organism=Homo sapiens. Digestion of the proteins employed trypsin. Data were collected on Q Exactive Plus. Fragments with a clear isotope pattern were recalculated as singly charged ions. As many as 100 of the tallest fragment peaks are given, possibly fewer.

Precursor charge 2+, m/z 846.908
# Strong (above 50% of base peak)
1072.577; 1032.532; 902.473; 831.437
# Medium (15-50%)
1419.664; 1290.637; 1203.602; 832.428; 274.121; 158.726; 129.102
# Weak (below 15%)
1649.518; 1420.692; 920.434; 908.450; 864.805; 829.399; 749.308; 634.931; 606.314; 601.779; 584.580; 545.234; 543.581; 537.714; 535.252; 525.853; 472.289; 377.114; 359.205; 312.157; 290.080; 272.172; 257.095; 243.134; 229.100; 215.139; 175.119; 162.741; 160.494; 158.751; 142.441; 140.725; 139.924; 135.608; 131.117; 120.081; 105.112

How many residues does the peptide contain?
It contains 15 residues.

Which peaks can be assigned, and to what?
ion	m/z
y1	175.119
y2	272.172
y3	359.205
y4	472.289
y7	831.437
y8	902.473
y10	1072.577
y12	1290.637
b2	274.121
internal C(+57.02)E	290.080
internal C(+57.02)ES	377.114
imm(F)	120.081

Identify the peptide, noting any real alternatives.
IC(+57.02)ESMGLAPFDLSPR
Posterior probability: 0.99

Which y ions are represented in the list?
y1, y2, y3, y4, y7, y8, y10 and y12.

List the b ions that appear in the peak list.
b2.

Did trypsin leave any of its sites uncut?
It has none.